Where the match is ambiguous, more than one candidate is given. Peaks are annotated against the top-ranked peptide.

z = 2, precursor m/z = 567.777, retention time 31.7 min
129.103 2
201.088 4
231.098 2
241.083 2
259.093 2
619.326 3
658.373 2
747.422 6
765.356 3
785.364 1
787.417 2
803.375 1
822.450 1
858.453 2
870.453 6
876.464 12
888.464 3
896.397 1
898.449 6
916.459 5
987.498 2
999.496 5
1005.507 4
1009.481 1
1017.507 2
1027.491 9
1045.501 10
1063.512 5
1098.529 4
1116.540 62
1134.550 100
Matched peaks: 619.326 [y5] | 747.422 [y6] | 876.464 [y7] | 1005.507 [y8] | 259.093 [b2] | 803.375 [b6] | 916.459 [b7] | 1045.501 [b8] | 201.088 [y2-H2O] | 858.453 [y7-H2O] | 987.498 [y8-H2O] | 241.083 [b2-H2O] | 785.364 [b6-H2O] | 898.449 [b7-H2O] | 1027.491 [b8-H2O] | 231.098 [a2] | 888.464 [a7] | 1017.507 [a8] | 1134.550 [precursor]
Matches:
1. EEEKRMLEA: 99%
Molecular formula: C46H79N13O18S; Monoisotopic mass: 1133.5387 Da

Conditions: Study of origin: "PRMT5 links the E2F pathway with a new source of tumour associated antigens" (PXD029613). This one is from Homo sapiens. Experimental condition: strain: HCT116; material: colon cancer cells. Peptides analyzed as is, no protease digest. Spectra from Orbitrap Fusion Lumos.